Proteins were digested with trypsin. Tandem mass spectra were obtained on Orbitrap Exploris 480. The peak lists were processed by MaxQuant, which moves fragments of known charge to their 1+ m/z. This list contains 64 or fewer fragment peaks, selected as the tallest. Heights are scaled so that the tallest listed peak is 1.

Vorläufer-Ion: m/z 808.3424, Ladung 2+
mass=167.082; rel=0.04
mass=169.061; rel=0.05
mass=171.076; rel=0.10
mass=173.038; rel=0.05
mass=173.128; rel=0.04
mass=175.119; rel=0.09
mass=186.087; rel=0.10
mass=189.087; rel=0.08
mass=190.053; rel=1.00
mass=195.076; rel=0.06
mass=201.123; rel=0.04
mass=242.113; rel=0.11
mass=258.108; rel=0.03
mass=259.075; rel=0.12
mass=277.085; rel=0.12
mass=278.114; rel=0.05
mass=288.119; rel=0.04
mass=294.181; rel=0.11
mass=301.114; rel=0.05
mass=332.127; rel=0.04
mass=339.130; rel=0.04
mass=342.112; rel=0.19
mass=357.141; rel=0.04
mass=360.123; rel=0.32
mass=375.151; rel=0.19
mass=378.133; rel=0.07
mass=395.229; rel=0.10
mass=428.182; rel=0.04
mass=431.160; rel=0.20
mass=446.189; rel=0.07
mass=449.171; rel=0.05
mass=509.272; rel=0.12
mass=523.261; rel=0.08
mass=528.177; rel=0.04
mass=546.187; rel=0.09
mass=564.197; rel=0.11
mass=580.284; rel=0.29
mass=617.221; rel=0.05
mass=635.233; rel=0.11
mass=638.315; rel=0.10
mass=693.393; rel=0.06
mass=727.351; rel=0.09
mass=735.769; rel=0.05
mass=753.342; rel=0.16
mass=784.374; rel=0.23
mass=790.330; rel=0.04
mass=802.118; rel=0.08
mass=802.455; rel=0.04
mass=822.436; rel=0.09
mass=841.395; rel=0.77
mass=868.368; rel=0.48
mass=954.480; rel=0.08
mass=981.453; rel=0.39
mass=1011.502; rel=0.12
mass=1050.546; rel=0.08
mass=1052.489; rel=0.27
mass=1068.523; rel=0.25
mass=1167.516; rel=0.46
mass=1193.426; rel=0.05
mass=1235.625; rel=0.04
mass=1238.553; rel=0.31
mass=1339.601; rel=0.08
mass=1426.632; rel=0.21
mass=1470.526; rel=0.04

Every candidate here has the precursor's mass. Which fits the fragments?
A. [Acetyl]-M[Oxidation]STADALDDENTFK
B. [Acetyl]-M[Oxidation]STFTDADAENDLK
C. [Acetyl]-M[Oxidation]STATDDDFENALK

Selected: A, [Acetyl]-M[Oxidation]STADALDDENTFK.

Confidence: 0.99
Interpreted peaks: 171.08 = internal ST-H2O; 189.09 = internal ST; 190.05 = b(1); 258.11 = internal ADA; 259.08 = b(2)-H2O; 277.09 = b(2); 288.12 = internal TAD; 294.18 = y(2); 360.12 = b(3)-H2O; 375.15 = internal STAD; 378.13 = b(3); 395.23 = y(3); 431.16 = b(4)-H2O; 449.17 = b(4); 509.27 = y(4); 546.19 = b(5)-H2O; 564.20 = b(5); 617.22 = b(6)-H2O; 635.23 = b(6); 638.32 = y(5); 753.34 = y(6); 868.37 = y(7); 981.45 = y(8); 1052.49 = y(9); 1167.52 = y(10); 1238.55 = y(11); 1339.60 = y(12); 1426.63 = y(13)